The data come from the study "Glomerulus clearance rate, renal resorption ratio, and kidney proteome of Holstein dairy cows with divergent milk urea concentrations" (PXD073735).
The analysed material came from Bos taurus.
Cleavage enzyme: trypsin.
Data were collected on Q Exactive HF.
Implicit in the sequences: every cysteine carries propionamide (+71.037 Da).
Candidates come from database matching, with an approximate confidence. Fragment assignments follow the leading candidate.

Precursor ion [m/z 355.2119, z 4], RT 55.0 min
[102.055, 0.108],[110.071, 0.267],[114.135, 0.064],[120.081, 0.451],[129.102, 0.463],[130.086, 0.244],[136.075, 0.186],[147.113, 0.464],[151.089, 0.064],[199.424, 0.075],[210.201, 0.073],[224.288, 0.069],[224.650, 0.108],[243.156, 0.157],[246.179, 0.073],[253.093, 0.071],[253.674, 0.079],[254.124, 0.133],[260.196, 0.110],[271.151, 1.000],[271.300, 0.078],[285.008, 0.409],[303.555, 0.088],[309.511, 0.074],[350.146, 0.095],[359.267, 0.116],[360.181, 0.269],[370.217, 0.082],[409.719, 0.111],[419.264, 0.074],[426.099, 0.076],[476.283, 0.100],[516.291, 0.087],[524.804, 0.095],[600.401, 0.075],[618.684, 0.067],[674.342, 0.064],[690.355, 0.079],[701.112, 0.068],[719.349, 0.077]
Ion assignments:
- 147.113: y1
- 246.179: y2
- 359.267: y3
- 600.401: y5
- 476.283: y8++
- 524.804: y9++
- 271.151: b2
- 370.217: b3
- 719.349: b6
- 360.181: b6++
- 409.719: b7++
- 129.102: y1-H2O
- 130.086: y1-NH3
- 516.291: y9-NH3++
- 254.124: b2-NH3
- 243.156: a2
- 253.093: int DH
- 350.146: int PDH
- 690.355: int PDHVLQ
- 110.071: imm. H
Ranked matches:
- RNVPDHVLQLVK - 99%
PTMs: none
Formula: C63H108N20O17
Monoisotopic mass: 1416.8201 Da
Explained intensity: 63%
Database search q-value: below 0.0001
Species: Bos taurus
Neutral mass: 1416.818 Da